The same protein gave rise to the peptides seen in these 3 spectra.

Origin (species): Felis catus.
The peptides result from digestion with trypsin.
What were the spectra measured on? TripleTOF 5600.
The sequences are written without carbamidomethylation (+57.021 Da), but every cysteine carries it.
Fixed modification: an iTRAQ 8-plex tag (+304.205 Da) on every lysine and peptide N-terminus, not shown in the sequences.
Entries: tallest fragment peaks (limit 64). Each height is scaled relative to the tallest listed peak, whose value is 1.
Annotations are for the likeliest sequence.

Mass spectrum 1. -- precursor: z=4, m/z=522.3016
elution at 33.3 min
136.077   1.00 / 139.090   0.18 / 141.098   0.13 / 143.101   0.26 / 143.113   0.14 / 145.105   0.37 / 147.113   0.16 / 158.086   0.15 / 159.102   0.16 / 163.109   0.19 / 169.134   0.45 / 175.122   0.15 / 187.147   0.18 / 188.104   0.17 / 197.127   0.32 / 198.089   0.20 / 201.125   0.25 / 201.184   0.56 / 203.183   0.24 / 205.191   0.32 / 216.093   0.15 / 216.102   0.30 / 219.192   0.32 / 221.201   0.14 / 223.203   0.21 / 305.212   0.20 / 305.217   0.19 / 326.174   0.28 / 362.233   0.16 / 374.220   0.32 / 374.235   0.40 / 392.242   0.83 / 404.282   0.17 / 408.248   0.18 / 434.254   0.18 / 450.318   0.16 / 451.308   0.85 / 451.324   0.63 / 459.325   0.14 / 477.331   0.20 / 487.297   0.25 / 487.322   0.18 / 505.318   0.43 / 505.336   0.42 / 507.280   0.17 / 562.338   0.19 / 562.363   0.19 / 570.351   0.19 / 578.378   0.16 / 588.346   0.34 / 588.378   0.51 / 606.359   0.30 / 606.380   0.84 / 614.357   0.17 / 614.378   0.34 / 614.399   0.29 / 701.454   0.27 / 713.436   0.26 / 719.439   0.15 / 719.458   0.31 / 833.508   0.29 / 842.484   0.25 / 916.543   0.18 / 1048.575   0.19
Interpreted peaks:
* 136.08 = immonium Y
* 305.21 = intact tag
* 392.24 = b1
* 451.32 = y1
* 477.33 = a2
* 487.32 = b2-H2O
* 505.34 = b2
* 578.38 = a3
* 606.38 = b3
* 614.38 = y2
* 701.45 = b4-H2O
* 713.44 = y3
* 719.46 = b4
* 833.51 = b5
* 842.48 = y4
* 916.54 = b6-H2O
* 1048.58 = b7
Hits:
1. SLTINTNPVEVYK: 99%

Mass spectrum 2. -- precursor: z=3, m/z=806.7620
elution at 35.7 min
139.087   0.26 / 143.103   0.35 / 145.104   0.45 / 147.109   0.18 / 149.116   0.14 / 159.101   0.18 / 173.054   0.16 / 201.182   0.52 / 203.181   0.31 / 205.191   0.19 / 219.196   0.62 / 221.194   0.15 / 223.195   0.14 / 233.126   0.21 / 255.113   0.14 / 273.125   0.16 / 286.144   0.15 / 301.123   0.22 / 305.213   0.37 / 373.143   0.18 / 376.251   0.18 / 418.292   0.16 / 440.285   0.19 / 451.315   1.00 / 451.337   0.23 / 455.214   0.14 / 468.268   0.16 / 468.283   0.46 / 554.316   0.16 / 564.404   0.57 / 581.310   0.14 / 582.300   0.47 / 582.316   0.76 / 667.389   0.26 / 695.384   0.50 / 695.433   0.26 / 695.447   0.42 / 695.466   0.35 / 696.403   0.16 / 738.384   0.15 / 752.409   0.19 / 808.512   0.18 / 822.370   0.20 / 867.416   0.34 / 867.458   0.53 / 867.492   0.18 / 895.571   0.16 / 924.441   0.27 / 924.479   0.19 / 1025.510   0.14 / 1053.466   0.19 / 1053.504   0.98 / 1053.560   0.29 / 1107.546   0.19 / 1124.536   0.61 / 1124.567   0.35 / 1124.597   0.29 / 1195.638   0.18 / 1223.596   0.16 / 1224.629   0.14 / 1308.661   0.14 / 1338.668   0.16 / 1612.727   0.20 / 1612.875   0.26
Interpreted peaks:
* 286.14 = internal-IGD
* 305.21 = intact tag
* 440.29 = a1
* 451.32 = y1
* 468.28 = b1
* 554.32 = a2
* 564.40 = y2
* 582.32 = b2
* 695.45 = y3
* 808.51 = y4
* 867.46 = b5
* 895.57 = y5
* 924.48 = b6
* 1053.50 = b7
* 1107.55 = b8-NH3
* 1124.57 = b8
* 1338.67 = b10
Hits:
1. YNIGDGEAVDGQSLMIK: 99%

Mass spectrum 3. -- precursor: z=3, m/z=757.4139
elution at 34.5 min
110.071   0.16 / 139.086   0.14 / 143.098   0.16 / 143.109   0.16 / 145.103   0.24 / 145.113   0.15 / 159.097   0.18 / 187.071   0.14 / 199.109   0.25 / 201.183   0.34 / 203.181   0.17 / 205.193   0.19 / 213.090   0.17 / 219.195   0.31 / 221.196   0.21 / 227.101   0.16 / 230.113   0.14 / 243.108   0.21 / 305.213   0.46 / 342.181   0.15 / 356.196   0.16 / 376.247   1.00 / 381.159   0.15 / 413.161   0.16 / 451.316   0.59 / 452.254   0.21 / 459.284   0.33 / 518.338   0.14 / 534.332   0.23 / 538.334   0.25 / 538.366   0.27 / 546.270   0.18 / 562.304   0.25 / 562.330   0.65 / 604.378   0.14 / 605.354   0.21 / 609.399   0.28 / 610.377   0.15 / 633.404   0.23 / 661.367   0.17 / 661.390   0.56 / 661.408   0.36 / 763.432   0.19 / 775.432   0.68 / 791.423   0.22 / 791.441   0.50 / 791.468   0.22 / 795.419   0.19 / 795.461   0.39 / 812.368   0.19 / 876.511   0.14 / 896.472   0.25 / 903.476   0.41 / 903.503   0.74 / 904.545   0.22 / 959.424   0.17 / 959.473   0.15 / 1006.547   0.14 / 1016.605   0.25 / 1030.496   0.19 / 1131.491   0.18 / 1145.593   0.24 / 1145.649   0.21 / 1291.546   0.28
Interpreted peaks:
* 305.21 = intact tag
* 376.25 = b1
* 451.32 = y1
* 534.33 = a2
* 562.33 = b2
* 609.40 = y3
* 633.40 = a3
* 661.39 = b3
* 775.43 = b4
* 795.46 = y5
* 903.50 = b5
* 1006.55 = y7-H2O
Hits:
1. AWVNQLETQTGEASK: 99%

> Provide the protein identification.
IQ motif containing GTPase activating protein 2 (IQGAP2, A0ABI7Z515).